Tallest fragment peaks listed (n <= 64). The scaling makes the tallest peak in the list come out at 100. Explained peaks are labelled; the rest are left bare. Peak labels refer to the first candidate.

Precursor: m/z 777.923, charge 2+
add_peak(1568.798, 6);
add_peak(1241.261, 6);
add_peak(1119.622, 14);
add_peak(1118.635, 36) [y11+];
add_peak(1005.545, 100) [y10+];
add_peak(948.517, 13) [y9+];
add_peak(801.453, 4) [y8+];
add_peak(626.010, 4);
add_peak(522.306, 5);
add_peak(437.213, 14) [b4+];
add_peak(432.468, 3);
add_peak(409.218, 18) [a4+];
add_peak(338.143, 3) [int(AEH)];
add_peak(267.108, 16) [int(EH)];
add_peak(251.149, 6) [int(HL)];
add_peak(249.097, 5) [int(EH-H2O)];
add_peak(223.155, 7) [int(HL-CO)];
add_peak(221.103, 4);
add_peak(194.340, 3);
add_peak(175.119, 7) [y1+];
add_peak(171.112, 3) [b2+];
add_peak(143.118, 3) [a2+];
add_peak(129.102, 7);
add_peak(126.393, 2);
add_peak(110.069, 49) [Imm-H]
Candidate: VAEHLGFTAQALAAR (90%)
Mods: none | Elemental formula: C69H111N21O20 | Bond coverage: 6 of 14 | Observed mass: 1553.831 Da | Order not shown by the fragments: V1-A2, E3-H4, T8-A14

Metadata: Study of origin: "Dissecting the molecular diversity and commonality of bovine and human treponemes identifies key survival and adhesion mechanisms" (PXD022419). Experimental condition: material: cell pellet. Protease used: trypsin. Acquired on Q Exactive.